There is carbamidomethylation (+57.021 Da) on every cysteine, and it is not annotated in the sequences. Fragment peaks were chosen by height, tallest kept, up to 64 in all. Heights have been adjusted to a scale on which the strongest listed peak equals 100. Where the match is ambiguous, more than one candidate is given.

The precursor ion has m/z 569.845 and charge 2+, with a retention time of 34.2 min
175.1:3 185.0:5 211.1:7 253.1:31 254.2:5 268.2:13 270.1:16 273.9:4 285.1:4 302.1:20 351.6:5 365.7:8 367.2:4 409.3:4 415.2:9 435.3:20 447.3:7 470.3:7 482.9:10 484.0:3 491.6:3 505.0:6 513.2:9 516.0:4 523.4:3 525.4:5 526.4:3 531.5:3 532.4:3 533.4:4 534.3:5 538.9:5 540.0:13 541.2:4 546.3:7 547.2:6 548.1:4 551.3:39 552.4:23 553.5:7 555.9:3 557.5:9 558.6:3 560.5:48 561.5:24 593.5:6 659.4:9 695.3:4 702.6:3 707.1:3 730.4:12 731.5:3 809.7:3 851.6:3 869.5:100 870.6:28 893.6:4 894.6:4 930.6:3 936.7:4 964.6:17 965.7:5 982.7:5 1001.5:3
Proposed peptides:
#1 LRPLLHYAR: 0.99
Modifications: none; Elemental formula: C53H87N17O11; Calculated mass: 1137.6771 Da; Share of listed intensity explained: 52%; Backbone bonds with an ion: 8 of 8; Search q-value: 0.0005; Neutral mass: 1137.675 Da; Order not shown by the fragments: none
Peak assignments: y7 869.5, prec-H2O^2+ 560.5, b2-NH3 253.1, y7 M+1 870.6, y7^2+ 435.3, b8 964.6, b2 270.1, b6 730.4, b8^2+ 482.9, y8^2+ 513.2, y5 659.4, y4 546.3, b5 593.5, b8 M+1 965.7, b7 893.6, y3 409.3, b3 367.2, b6 M+1 731.5, y1 175.1

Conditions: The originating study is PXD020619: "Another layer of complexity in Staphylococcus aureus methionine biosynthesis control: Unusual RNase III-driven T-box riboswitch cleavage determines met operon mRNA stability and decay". Taxon: Staphylococcus aureus subsp. aureus str. Newman. Proteins were proteolysed with trypsin. Tandem mass spectra were obtained by CID. Fragment m/z values are accurate only to about 0.5.